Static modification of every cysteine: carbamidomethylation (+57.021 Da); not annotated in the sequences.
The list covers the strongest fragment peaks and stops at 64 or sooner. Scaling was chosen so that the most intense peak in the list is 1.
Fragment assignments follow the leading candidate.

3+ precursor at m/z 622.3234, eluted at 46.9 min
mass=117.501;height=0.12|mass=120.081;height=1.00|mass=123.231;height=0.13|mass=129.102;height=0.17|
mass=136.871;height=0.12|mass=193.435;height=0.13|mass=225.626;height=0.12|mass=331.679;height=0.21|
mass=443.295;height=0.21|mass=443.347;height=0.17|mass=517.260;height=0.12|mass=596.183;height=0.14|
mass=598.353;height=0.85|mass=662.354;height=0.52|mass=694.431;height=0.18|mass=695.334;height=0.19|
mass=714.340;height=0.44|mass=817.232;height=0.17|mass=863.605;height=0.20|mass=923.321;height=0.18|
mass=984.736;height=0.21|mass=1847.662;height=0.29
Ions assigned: 662.354 y6, 331.679 y6²⁺, 714.340 b7, 129.102 y1-H2O, 598.353 y6-CH4SO, 120.081 immonium F
Leading candidate: KAQDEAAFASALPSAM(+15.99)LK, 60%
Observed mass: 1863.948 Da

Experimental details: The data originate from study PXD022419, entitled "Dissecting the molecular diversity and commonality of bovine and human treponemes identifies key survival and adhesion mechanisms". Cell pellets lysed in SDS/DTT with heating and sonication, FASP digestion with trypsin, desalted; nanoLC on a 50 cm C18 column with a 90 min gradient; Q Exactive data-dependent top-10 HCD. Sample details: material: cell pellet. The digestion used trypsin. Instrument: Q Exactive.